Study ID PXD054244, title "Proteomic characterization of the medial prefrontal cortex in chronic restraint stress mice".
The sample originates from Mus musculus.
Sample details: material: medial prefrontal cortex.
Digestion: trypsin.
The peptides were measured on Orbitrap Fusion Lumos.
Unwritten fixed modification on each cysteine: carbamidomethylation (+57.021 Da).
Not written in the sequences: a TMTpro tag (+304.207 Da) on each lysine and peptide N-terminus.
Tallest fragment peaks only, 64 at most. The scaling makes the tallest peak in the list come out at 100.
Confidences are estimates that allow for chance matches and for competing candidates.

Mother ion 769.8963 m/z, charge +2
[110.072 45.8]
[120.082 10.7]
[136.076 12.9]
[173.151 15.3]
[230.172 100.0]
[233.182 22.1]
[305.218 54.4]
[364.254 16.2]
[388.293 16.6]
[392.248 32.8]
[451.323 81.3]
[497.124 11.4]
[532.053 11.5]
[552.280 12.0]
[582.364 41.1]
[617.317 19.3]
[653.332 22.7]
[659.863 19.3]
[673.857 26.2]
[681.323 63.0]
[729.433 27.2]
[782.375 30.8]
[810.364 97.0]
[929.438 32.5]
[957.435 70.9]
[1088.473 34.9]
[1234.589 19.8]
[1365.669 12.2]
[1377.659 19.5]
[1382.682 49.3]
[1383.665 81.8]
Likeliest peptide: SCEEFMK - 99%
Modified residues: only the fixed ones
Formula: C54[13C]14H109N11[15N]4O20S2
Calculated monoisotopic mass: 1537.7766 Da
Share of listed intensity explained: 57%
Cleavages seen: 6 of 6
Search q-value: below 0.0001
Protein: Calbindin (Calb1, P12658)
Residues: 99-105
Taxon: Mus musculus
Measured neutral mass: 1537.778 Da
Order taken from the database: none
Peaks accounted for: y1 at 451.32; y2 at 582.36; y3 at 729.43; b1 at 392.25; b2 at 552.28; b3 at 681.32; b4 at 810.36; b5 at 957.44; b6 at 1088.47; a1 at 364.25; a3 at 653.33; a4 at 782.38; a5 at 929.44; imm F at 120.08; cleaved tag at 305.22